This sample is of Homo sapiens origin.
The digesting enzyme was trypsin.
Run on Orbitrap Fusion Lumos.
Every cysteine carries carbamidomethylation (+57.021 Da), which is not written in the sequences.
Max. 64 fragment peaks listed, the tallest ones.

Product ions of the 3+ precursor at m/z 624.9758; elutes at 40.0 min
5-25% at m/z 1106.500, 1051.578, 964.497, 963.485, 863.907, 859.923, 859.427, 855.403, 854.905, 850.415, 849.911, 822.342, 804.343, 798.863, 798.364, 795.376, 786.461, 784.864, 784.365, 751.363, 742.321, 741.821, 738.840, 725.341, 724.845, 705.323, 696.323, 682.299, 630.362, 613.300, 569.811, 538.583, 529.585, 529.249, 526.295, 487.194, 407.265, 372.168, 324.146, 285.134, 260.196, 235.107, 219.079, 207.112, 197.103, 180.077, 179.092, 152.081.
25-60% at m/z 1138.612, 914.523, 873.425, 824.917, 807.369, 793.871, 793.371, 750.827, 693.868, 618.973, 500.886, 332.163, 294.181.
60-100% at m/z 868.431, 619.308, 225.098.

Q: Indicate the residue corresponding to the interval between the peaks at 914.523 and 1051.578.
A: The difference is 137.055, which corresponds to histidine (H), residue mass 137.059.

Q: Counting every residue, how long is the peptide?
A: Its length is 15 residues.

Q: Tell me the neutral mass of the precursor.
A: Taking the proton mass 1.00728 off the m/z and then multiplying by 3 gives 1871.906 Da.

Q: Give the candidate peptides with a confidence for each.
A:
1. HSFDTFSHQRPCLLK [0.99]

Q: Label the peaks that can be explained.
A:
197.103	a2
207.112	internal SF-CO
225.098	b2
235.107	internal SF
260.196	y2
372.168	b3
487.194	b4
526.295	y8++
569.811	y9++
618.973	prec-H2O+++
619.308	prec-NH3+++
630.362	y5
693.868	y11++
741.821	b12-H2O++
742.321	b12-H2O++ isotope
750.827	b12++
786.461	y6
798.364	b13-H2O++
798.863	b13-H2O++ isotope
807.369	b13++
822.342	b7
824.917	y13++
854.905	b14-H2O++
855.403	b14-NH3++
859.427	y14-H2O++
859.923	y14-NH3++
863.907	b14++
868.431	y14++
914.523	y7
1051.578	y8
1138.612	y9

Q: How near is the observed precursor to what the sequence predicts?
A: -2.4 ppm, based on a calculated m/z of 624.9773.

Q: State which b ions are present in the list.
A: b2, b3, b4, b7, b12, b13 and b14.

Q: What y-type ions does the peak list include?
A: y2, y5, y6, y7, y8, y9, y11, y13 and y14.

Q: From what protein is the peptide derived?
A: Aldehyde dehydrogenase family 3 member A2 (ALDH3A2, P51648), residues 414 to 428.